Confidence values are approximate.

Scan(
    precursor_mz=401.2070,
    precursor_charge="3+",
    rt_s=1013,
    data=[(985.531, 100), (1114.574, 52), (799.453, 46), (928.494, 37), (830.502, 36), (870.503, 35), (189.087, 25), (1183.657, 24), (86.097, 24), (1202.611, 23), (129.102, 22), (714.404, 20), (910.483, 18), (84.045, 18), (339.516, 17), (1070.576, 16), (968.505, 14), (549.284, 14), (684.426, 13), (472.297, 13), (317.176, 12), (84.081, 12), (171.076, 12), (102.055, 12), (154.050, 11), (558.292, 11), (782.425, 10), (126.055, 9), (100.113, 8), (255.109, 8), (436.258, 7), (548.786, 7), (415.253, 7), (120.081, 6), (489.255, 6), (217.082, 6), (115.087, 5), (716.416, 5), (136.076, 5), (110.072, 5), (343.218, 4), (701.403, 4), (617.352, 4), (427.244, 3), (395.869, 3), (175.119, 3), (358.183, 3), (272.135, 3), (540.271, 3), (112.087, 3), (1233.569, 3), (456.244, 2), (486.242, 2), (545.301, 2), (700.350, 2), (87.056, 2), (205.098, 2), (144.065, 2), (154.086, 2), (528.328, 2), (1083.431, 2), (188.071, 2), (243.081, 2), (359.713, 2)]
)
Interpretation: SEDRPKQRW
Confidence: high, 99%
Modified residues: none
Chemical formula: C51H80N18O16
Precursor error: -0.7 ppm
Matched intensity: 40%
Backbone bonds with an ion: 7 of 8
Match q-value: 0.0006
Protein's organism: Homo sapiens
Stretches of unproven order: Q7-R8
Peak assignments:
985.531: y7+
1114.574: y8+
870.503: y6+
189.087: a2+
714.404: y5+
84.045: immonium E-H2O
968.505: y7-NH3+
84.081: immonium K-NH3
102.055: immonium E
548.786: y8-H2O++
489.255: y3+
217.082: b2+
617.352: y4+
427.244: y6-NH3++
112.087: immonium R-NH3
205.098: y1+

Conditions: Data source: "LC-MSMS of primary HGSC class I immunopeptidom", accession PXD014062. The sample is from Homo sapiens. The sample: material: ovarian tumor tissue; clinical group: high-grade serous ovarian carcinoma; extract: MHC class I immunoprecipitated peptides (W6/32). No protease was used to prepare these peptides. Instrument = Q Exactive HF.